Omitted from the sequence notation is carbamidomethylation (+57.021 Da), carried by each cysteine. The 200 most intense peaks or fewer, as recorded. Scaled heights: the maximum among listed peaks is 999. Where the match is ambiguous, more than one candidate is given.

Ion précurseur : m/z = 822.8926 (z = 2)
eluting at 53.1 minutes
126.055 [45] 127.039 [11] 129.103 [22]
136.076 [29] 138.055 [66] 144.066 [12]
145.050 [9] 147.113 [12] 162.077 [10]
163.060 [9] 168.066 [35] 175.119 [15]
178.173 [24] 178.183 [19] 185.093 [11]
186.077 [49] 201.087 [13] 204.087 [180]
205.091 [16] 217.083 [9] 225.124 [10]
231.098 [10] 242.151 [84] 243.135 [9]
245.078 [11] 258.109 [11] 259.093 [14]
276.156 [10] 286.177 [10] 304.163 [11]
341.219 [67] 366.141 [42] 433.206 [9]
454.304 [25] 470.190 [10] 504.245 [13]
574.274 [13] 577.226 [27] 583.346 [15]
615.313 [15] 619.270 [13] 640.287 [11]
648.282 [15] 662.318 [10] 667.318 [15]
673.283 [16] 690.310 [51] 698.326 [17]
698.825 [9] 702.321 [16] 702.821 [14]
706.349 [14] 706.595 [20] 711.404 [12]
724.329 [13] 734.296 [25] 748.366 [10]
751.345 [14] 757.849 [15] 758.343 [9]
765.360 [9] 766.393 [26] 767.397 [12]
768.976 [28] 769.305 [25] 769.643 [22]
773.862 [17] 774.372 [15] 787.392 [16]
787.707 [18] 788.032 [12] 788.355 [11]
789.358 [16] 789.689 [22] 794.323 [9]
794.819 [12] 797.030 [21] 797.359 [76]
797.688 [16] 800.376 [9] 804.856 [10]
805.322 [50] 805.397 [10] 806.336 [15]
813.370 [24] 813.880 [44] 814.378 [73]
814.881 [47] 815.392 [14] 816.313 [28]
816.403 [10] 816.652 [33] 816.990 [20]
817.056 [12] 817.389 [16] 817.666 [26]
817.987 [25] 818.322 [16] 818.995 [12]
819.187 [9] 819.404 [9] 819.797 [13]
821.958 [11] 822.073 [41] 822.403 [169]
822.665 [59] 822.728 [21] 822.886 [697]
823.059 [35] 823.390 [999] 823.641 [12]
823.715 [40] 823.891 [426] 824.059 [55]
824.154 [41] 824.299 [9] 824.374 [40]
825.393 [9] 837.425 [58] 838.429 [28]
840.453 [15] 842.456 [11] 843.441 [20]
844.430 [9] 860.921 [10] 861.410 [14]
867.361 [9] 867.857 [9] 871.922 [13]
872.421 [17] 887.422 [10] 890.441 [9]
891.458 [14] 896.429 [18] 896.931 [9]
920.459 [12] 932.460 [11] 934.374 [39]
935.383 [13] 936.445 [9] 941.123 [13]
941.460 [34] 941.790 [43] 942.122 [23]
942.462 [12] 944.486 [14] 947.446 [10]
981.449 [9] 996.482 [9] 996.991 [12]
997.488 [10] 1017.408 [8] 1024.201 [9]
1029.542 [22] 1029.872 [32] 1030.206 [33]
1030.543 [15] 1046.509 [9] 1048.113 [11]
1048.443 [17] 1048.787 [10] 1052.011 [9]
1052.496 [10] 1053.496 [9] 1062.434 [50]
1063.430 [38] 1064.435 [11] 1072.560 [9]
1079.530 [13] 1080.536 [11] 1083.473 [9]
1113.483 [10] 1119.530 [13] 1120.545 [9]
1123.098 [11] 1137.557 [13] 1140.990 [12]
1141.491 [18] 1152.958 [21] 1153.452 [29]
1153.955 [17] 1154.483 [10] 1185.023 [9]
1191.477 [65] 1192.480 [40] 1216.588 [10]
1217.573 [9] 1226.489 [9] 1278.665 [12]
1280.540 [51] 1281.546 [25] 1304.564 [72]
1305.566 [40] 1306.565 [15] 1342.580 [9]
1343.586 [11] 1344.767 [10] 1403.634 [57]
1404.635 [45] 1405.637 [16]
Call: IQVLQ(deam)QQ(deam)ADDAEER, probability 0.99
Modified residues: deamidation on Q5 and deamidation on Q7
Monoisotopic mass: 1643.7639 Da
Matched intensity: 49%
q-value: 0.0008
Neutral mass: 1643.771 Da
Order not shown by the fragments: I1-Q2
Ions assigned:
m/z 175.12: y1
m/z 225.12: b2-NH3
m/z 242.15: b2
m/z 304.16: y2
m/z 341.22: b3
m/z 433.21: y3
m/z 454.30: b4
m/z 504.25: y4
m/z 583.35: b5
m/z 619.27: y5
m/z 702.32: y12++
m/z 702.82: y12++ M+1
m/z 711.40: b6
m/z 734.30: y6
m/z 813.88: p-H2O++
m/z 814.38: p-NH3++
m/z 814.88: p-NH3++ M+1
m/z 822.89: p++
m/z 823.39: p++ M+1
m/z 823.89: p++ M+2
m/z 840.45: b7
m/z 934.37: y8
m/z 935.38: y8 M+1
m/z 1062.43: y9
m/z 1063.43: y9 M+1
m/z 1064.44: y9 M+2
m/z 1191.48: y10
m/z 1192.48: y10 M+1
m/z 1304.56: y11
m/z 1305.57: y11 M+1
m/z 1306.57: y11 M+2
m/z 1403.63: y12
m/z 1404.64: y12 M+1
m/z 1405.64: y12 M+2

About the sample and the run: Conditions of this sample: organism: Mus musculus; material: brain; treatment: sialidase. The digest was prepared with trypsin. Acquired on Orbitrap Fusion Lumos with HCD.